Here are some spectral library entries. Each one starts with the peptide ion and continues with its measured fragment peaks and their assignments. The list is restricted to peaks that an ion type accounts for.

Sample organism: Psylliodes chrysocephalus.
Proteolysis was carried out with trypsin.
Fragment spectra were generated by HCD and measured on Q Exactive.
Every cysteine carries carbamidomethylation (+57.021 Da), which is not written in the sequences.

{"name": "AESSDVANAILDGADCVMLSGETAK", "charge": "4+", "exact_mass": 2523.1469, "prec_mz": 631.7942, "peaks": [[592.294, 1000, "y6"], [836.419, 984, "y8"], [705.378, 868, "y7"], [845.364, 473, "b9"], [505.262, 392, "y5"], [201.087, 311, "b2"], [935.487, 228, "y9"], [319.199, 184, "y3"], [774.329, 182, "b8"], [244.093, 177, "int. DGA"], [286.140, 174, "int. DVA"], [589.239, 166, "b6"], [828.337, 147, "b9-NH3"], [660.279, 144, "b7"], [958.446, 136, "b10"], [229.118, 132, "int. LD"], [1095.514, 131, "y10"], [359.119, 126, "int. DGAD"], [1210.546, 123, "y11"], [186.088, 118, "int. AN"], [217.137, 114, "int. ML-CO"], [571.231, 106, "b6-H2O"], [687.371, 94, "y7-H2O"], [827.351, 93, "b9-H2O"], [757.300, 91, "b8-NH3"], [199.181, 83, "int. IL-CO"], [218.149, 80, "y2"], [818.404, 79, "y8-H2O"], [490.177, 75, "b5"], [288.118, 74, "b3"], [201.123, 73, "y2-NH3"], [276.065, 68, "int. DC"], [353.190, 62, "y7^2+"], [941.422, 61, "b10-NH3"], [756.316, 58, "b8-H2O"], [1453.614, 56, "y14"], [290.099, 55, "int. SSD"], [257.124, 50, "int. ANA"], [357.137, 34, "b4-H2O"], [245.131, 32, "int. ML"], [389.166, 31, "int. SSDV"], [260.105, 31, "int. CV"], [227.176, 31, "int. IL"], [642.273, 30, "b7-H2O"], [1338.599, 29, "y13"], [783.860, 27, "y15^2+"], [404.122, 25, "int. GADC"], [299.171, 25, "int. NAI"]]}
Conf.: very strong, 99%